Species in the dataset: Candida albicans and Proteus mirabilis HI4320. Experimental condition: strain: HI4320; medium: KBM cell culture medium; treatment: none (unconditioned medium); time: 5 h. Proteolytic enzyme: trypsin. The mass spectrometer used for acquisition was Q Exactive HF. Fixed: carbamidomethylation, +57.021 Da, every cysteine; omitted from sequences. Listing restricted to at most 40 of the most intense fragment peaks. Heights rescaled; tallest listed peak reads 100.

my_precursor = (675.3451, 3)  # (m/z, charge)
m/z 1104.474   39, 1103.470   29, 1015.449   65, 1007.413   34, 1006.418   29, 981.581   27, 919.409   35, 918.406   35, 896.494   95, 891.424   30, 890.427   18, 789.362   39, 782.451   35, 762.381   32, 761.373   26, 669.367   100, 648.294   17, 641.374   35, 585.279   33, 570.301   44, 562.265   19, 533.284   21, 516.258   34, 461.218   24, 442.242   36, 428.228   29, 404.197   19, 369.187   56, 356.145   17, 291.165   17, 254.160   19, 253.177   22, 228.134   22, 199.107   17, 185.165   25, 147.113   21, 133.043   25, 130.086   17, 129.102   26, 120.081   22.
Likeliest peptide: RGIDGAVLNIPEEMTHSGK
Posterior probability: 0.99
Also possible: none
Modifications: none
Formula: C85H142N26O29S
Calculated mass: 2023.0157 Da
Precursor error: -1.1 ppm
Share of listed intensity explained: 52%
Bonds covered: 11 of 18
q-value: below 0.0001
Protein: Nucleotide-binding protein PMI0103 (PMI0103, B4EU40)
Residues: 72-90
Taxon: Proteus mirabilis
Measured neutral mass: 2023.013 Da
Residues the ladder does not order: R1-D4, G5-A6, E13-T15, S17-G18
Ion assignments: y1-H2O (129.10), y1-NH3 (130.09), y1 (147.11), int(LN) (228.13), y3 (291.17), int(PEE) (356.15), y4 (428.23), b4 (442.24), b6 (570.30), a7 (641.37), b7 (669.37), b8 (782.45), y7 (789.36), b9 (896.49), y8 (918.41), y8+i (919.41), y9 (1015.45)